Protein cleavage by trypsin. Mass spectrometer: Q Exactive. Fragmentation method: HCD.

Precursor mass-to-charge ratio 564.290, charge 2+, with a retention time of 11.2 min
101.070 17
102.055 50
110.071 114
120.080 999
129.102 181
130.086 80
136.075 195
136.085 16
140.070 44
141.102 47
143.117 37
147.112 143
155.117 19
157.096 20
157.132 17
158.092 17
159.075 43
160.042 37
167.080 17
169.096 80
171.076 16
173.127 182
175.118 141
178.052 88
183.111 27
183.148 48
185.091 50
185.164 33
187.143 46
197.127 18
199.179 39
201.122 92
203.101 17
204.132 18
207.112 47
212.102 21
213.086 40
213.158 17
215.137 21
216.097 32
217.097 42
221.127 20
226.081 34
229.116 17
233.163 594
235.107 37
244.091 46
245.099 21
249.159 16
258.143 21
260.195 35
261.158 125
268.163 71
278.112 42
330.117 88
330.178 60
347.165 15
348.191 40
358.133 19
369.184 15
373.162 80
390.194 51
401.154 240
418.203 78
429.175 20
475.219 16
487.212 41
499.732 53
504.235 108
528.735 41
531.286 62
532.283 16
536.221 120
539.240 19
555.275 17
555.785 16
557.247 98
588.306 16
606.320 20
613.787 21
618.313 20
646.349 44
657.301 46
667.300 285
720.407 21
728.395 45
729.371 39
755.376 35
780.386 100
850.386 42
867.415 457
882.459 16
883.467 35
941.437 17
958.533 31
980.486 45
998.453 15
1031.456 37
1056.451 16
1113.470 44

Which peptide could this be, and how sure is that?
FLSIYNNEK
Confidence in the match: 99%

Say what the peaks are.
- E immonium, 102.055
- F immonium, 120.080
- y1-H2O, 129.102
- y1-NH3, 130.086
- Y immonium, 136.075
- y1, 147.112
- int(LS-CO), 173.127
- int(LS-H2O), 183.111
- int(LS), 201.122
- int(NE-CO), 216.097
- int(NE-H2O), 226.081
- a2, 233.163
- int(NE), 244.091
- y2-H2O, 258.143
- b2, 261.158
- int(YN), 278.112
- b3-H2O, 330.178
- b3, 348.191
- int(NNE), 358.133
- y3-NH3, 373.162
- y3, 390.194
- y4-NH3, 487.212
- y4, 504.235
- precursor-H2O++, 555.275
- precursor-NH3++, 555.785
- b5-H2O, 606.320
- y5, 667.300
- y6, 780.386
- y7-NH3, 850.386
- y7, 867.415
- y8, 980.486

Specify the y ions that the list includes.
y1, y3, y4, y5, y6, y7 and y8.

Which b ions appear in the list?
b2 and b3.

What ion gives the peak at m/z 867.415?
The peak at m/z 867.415 is assigned to y7, which represents the last 7 residues (SIYNNEK), charge 1+.

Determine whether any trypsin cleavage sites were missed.
No missed cleavages.